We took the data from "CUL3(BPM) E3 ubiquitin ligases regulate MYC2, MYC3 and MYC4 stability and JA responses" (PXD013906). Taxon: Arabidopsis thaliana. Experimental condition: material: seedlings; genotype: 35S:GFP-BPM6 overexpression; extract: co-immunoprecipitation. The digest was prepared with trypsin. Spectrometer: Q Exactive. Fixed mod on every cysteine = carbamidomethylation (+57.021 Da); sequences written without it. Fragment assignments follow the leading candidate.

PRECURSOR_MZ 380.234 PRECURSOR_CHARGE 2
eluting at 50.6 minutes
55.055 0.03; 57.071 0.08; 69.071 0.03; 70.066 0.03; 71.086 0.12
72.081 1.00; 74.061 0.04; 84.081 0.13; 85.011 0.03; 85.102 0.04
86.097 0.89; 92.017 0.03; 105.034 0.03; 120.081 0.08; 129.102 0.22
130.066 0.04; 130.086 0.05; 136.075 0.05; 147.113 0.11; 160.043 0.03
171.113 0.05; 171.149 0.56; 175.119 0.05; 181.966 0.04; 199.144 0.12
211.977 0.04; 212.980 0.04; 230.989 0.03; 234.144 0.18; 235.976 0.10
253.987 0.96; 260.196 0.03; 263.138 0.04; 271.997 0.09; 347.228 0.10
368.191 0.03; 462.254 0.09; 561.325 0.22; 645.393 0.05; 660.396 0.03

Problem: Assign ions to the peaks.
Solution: 147.113 y1 +K, 260.196 y2 +L, 347.228 y3 +S, 462.254 y4 +D, 561.325 y5 +V, 660.396 y6 +V, 199.144 b2 +VV, 129.102 y1-H2O, 130.086 y1-NH3, 171.149 a2, 72.081 immonium V, 84.081 immonium K-NH3, 86.097 immonium L/I

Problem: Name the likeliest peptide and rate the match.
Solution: VVVDSLK - almost certain, 99%

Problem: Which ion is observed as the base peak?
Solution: The peak at m/z 72.081 is the ion immonium V, which here means the immonium ion of valine.

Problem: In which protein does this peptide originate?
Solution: Gb|AAF69708.1 (Q9FLI6), residues 50 to 56; number of other genes with the same peptide: 3.

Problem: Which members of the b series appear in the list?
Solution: b2.

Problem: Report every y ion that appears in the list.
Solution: y1, y2, y3, y4, y5 and y6.